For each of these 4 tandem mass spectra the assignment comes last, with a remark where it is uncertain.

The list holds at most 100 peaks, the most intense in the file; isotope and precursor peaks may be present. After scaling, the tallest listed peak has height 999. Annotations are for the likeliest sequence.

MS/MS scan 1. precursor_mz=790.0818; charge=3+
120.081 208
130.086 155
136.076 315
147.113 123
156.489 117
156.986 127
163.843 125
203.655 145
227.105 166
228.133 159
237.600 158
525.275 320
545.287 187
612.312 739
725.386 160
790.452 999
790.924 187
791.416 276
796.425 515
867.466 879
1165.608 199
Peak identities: 147.113 -> y1, 525.275 -> y5, 612.312 -> y6, 725.386 -> y7, 796.425 -> y8, 867.466 -> y9, 1165.608 -> y12, 130.086 -> y1-NH3, 228.133 -> internal LN, 120.081 -> imm F
First choice: SSGPESLLNFGLGLQAALSPSHGK via the M+1 peak
ID confidence: probable
Other possibilities: none found
Elemental formula: C104H167N29O34
From protein: RING-type E3 ubiquitin transferase (LOC113508705, A0A7E5X502)

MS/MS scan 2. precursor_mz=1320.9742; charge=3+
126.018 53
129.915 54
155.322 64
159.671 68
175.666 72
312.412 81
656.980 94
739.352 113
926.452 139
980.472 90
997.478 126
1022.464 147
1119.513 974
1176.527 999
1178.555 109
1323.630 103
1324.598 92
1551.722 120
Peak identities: 739.352 -> y7, 1022.464 -> y10, 1119.513 -> y11, 1176.527 -> y12, 1323.630 -> y13, 1551.722 -> y15, 997.478 -> b10
First choice: VQSPTNAANNPFLSSAPAQSQSIVDLFGPPADTN[Deamidated]STTSK
ID confidence: uncertain
Other possibilities: none found

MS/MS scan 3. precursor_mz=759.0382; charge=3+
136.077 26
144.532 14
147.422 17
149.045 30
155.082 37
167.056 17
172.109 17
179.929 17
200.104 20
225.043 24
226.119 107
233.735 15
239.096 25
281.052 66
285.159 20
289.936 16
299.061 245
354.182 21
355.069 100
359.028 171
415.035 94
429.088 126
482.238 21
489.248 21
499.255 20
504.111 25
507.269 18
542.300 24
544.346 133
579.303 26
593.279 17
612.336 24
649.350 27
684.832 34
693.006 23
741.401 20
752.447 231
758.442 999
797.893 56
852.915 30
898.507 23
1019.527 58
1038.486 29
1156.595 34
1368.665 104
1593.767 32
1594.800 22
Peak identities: 649.350 -> y5, 1019.527 -> y8, 1156.595 -> y9, 1368.665 -> y11, 684.832 -> y11 2+, 1593.767 -> y13, 200.104 -> b2, 852.915 -> y14-NH3 2+, 172.109 -> a2
First choice: QAPQQQPQPDHEQLQQAFR via the M+1 peak
ID confidence: favoured
Other possibilities: none found

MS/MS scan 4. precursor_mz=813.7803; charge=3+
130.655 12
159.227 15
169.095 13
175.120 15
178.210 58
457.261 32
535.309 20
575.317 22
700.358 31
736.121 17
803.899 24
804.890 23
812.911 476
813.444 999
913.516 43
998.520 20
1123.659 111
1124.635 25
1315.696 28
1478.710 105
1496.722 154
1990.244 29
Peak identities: 175.120 -> y1, 575.317 -> y5, 913.516 -> y8, 457.261 -> y8 2+, 1123.659 -> y10, 1315.696 -> b13, 998.520 -> b10-H2O
First choice: SSLSRDGVLTVEAPLPQLAITDR via the M+1 peak
ID confidence: uncertain
Other possibilities: none found

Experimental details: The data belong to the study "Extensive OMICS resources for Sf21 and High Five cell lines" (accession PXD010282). Organisms in this study: Spodoptera frugiperda and Trichoplusia ni. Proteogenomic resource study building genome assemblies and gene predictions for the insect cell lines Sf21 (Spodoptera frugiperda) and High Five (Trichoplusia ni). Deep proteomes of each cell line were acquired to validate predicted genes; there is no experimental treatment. Proteolysis: trypsin. Fragments with a clear isotope pattern were recalculated as singly charged ions.